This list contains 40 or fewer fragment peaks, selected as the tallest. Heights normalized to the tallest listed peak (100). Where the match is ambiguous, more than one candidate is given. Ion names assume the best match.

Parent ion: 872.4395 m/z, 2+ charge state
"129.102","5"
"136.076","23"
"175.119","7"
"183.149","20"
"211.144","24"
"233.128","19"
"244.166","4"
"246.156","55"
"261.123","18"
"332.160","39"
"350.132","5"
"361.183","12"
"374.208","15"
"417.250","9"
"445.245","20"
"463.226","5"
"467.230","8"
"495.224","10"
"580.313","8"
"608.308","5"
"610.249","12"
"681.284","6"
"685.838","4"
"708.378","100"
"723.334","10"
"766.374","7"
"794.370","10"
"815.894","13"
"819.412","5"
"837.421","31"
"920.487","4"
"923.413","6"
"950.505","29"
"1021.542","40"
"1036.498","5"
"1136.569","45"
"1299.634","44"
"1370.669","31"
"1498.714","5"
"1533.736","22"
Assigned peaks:
175.119,y1
246.156,y2
361.183,y3
708.378,y6
837.421,y7
950.505,y8
1021.542,y9
1136.569,y10
1299.634,y11
1370.669,y12
685.838,y12(2+)
1533.736,y13
815.894,y14(2+)
211.144,b2
374.208,b3
445.245,b4
608.308,b5
723.334,b6
794.370,b7
1036.498,b9
1498.714,b13
819.412,y7-18
183.149,a2
417.250,a4
580.313,a5
766.374,a7
233.128,PY-28 internal
261.123,PY internal
332.160,PYA internal
350.132,AYD internal
495.224,PYAY internal
610.249,PYAYD internal
681.284,PYAYDA internal
136.076,imm(Y)
Candidate peptides:
  LPYAYDALEPHIDAR	high, 99%
Monoisotopic mass: 1742.8628 Da
Mass error: +1.0 ppm
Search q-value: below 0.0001
Observed mass: 1742.864 Da
Stretches of unproven order: P10-I12

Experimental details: Organism of origin: Maribacter sp. MAR_2009_72. Conditions of this sample: strain: MAR_2009_72 (DSM 29384); material: cells; medium: HaHa_100V with 0.3 g/L casamino acids; treatment: galactose; dose: 2 g/L; time: harvest at OD600 0.25. Peptides were produced with trypsin as the protease. Fragmentation: HCD; instrument: Q Exactive HF.